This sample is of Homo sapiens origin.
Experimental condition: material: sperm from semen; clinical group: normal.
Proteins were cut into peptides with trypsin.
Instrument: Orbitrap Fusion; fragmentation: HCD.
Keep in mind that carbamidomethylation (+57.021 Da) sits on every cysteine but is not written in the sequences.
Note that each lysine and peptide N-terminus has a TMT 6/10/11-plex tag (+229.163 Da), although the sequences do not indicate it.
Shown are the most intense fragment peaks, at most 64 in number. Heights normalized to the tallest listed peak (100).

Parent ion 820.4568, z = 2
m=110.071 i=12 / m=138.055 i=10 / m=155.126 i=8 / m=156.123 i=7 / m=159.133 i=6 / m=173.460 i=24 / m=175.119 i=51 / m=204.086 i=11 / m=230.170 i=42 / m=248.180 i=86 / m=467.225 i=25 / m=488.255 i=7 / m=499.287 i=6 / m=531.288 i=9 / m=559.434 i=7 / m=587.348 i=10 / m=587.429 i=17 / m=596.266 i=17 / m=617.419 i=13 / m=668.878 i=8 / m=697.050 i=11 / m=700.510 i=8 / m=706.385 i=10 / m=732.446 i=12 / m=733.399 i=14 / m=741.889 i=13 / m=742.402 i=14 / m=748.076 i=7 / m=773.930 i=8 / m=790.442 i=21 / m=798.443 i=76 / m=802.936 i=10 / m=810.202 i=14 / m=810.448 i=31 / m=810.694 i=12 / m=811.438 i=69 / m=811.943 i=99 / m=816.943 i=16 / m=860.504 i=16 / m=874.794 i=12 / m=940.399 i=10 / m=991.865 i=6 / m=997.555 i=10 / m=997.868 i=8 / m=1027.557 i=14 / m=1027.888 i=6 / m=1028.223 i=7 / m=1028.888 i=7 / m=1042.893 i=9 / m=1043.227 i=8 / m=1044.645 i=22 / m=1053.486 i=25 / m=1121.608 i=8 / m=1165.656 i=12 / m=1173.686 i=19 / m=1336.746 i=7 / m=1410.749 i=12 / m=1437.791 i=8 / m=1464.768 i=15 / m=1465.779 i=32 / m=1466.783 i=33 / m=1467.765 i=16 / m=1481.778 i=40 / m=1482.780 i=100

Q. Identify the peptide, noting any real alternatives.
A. KLSQEEYER, firm, 99%

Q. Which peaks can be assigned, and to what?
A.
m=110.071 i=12 unknown / m=138.055 i=10 unknown / m=155.126 i=8 unknown / m=156.123 i=7 unknown / m=159.133 i=6 unknown / m=173.460 i=24 unknown / m=175.119 i=51 y1 / m=204.086 i=11 unknown / m=230.170 i=42 cleaved tag / m=248.180 i=86 unknown / m=467.225 i=25 y3 / m=488.255 i=7 unknown / m=499.287 i=6 unknown / m=531.288 i=9 unknown / m=559.434 i=7 a1 / m=587.348 i=10 b6++ / m=587.429 i=17 b1 / m=596.266 i=17 y4 / m=617.419 i=13 unknown / m=668.878 i=8 b7++ / m=697.050 i=11 unknown / m=700.510 i=8 b2 / m=706.385 i=10 unknown / m=732.446 i=12 unknown / m=733.399 i=14 b8++ / m=741.889 i=13 unknown / m=742.402 i=14 unknown / m=748.076 i=7 unknown / m=773.930 i=8 unknown / m=790.442 i=21 unknown / m=798.443 i=76 unknown / m=802.936 i=10 unknown / m=810.202 i=14 unknown / m=810.448 i=31 unknown / m=810.694 i=12 unknown / m=811.438 i=69 unknown / m=811.943 i=99 prec-NH3++ / m=816.943 i=16 unknown / m=860.504 i=16 unknown / m=874.794 i=12 unknown / m=940.399 i=10 y7 / m=991.865 i=6 unknown / m=997.555 i=10 unknown / m=997.868 i=8 unknown / m=1027.557 i=14 unknown / m=1027.888 i=6 unknown / m=1028.223 i=7 unknown / m=1028.888 i=7 unknown / m=1042.893 i=9 unknown / m=1043.227 i=8 unknown / m=1044.645 i=22 b5 / m=1053.486 i=25 y8 / m=1121.608 i=8 unknown / m=1165.656 i=12 unknown / m=1173.686 i=19 b6 / m=1336.746 i=7 b7 / m=1410.749 i=12 unknown / m=1437.791 i=8 a8 / m=1464.768 i=15 unknown / m=1465.779 i=32 b8 / m=1466.783 i=33 b8 isotope / m=1467.765 i=16 unknown / m=1481.778 i=40 unknown / m=1482.780 i=100 unknown

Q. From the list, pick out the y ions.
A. y1, y3, y4, y7 and y8.

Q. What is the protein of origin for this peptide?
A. Transport and Golgi organization protein 1 homolog (MIA3, Q5JRA6), residues 1537 to 1545.